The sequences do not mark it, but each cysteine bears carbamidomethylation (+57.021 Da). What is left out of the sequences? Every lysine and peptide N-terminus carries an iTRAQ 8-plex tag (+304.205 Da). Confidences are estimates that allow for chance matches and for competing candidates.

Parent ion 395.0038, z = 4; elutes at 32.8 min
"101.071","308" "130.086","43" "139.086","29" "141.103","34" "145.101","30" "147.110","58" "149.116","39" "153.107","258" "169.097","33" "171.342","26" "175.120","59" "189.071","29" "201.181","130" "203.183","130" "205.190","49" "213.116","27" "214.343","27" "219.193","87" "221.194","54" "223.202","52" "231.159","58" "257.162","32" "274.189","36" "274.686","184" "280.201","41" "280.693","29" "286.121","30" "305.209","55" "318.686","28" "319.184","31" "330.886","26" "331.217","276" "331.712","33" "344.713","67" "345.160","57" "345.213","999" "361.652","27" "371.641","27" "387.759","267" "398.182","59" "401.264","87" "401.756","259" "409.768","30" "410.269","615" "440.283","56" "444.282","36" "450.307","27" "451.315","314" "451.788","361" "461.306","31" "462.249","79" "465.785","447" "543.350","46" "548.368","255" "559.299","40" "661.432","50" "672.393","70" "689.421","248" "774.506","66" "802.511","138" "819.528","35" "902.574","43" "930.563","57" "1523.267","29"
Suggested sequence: RVEIQVPK (prob. 99%)
PTMs: only the fixed ones
Theoretical neutral mass: 1575.9922 Da
Mass error: -3.9 ppm
Intensity explained: 50%
Residues the ladder does not order: none
Fragment annotation: Q immonium 101.071; b1++ 231.159; y2++ 274.686; b2++ 280.693; cleaved tag 305.209; b3++ 345.213; b4++ 401.756; y1+ 451.315; b5++ 465.785; b2-NH3+ 543.350; y2+ 548.368; a3+ 661.432; b3-NH3+ 672.393; b3+ 689.421; a4+ 774.506; b4+ 802.511; a5+ 902.574; b5+ 930.563

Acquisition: organism=Capra hircus. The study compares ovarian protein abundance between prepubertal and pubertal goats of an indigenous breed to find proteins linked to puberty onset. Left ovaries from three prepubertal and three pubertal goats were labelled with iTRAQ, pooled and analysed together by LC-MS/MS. Sample conditions: strain: Anhui white goat; material: ovary; itraq mix: prepubertal and pubertal ovaries. Proteins were cut into peptides with trypsin. What were the spectra measured on? Q Exactive HF.